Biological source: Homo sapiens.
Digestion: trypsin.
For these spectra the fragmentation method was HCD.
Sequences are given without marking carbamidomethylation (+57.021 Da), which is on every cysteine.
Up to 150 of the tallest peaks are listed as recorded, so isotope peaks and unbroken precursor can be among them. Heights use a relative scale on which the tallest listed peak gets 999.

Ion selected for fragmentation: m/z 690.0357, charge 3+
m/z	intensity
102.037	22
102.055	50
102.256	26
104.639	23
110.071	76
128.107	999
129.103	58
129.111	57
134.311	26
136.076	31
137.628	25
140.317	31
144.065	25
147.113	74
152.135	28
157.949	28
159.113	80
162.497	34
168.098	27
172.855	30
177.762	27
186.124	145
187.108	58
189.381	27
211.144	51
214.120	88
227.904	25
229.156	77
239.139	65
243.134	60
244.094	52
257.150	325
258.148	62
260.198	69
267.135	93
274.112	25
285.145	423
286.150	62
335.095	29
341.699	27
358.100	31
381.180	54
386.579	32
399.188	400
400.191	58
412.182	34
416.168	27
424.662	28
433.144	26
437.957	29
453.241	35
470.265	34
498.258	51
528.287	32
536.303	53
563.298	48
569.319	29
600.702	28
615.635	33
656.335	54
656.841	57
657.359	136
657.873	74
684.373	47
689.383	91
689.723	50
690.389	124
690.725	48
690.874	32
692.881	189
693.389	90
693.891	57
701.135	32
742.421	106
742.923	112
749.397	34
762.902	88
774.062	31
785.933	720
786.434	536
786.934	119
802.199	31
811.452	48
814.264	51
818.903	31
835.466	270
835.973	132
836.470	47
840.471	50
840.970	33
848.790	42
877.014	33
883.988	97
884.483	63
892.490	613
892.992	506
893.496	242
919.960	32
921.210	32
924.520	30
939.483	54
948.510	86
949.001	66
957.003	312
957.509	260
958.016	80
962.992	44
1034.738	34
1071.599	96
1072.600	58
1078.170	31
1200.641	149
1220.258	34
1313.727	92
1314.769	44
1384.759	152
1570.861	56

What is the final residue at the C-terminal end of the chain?
The residue is lysine (K).

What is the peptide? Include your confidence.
{"[Acetyl]-LENVSVALEFLEREHIK": 0.90}

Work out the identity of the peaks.
147.113 = y_1; 260.198 = y_2; 341.699 = y_5 2+; 811.452 = y_6; 924.520 = y_7; 1071.599 = y_8; 536.303 = y_8 2+; 1200.641 = y_9; 1313.727 = y_10; 657.359 = y_10 2+; 1384.759 = y_11; 692.881 = y_11 2+; 742.421 = y_12 2+; 1570.861 = y_13; 785.933 = y_13 2+; 835.466 = y_14 2+; 892.490 = y_15 2+; 957.003 = y_16 2+; 285.145 = b_2; 399.188 = b_3; 498.258 = b_4; 129.103 = y_1-H2O; 883.988 = y_15-NH3 2+; 948.510 = y_16-NH3 2+; 267.135 = b_2-H2O; 381.180 = b_3-H2O; 762.902 = b_13-H2O 2+; 128.107 = a_1; 257.150 = a_2; 470.265 = a_4; 684.373 = p-NH3 3+; 159.113 = internal VS-CO; 186.124 = internal NV-CO; 187.108 = internal VS; 214.120 = internal NV; 243.134 = internal LE; 244.094 = internal EN; 286.150 = internal ER; 102.055 = E immonium; 110.071 = H immonium; 129.111 = a_1 iso1; 400.191 = b_3 iso1; 693.389 = y_11 2+ iso1; 693.891 = y_11 2+ iso2; 742.923 = y_12 2+ iso1; 786.434 = y_13 2+ iso1; 786.934 = y_13 2+ iso2; 835.973 = y_14 2+ iso1; 836.470 = y_14 2+ iso2; 884.483 = y_15-NH3 2+ iso1; 892.992 = y_15 2+ iso1; 893.496 = y_15 2+ iso2; 957.509 = y_16 2+ iso1; 958.016 = y_16 2+ iso2; 1072.600 = y_8 iso1

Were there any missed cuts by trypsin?
missed=1; after R13.

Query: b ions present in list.
b2, b3 and b4.

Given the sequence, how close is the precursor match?
The theoretical value, m/z 690.0406, yields a relative error of -7.1 ppm.

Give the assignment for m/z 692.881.
The peak at m/z 692.881 is y_11 2+: the last 11 residues (ALEFLEREHIK), charge 2+.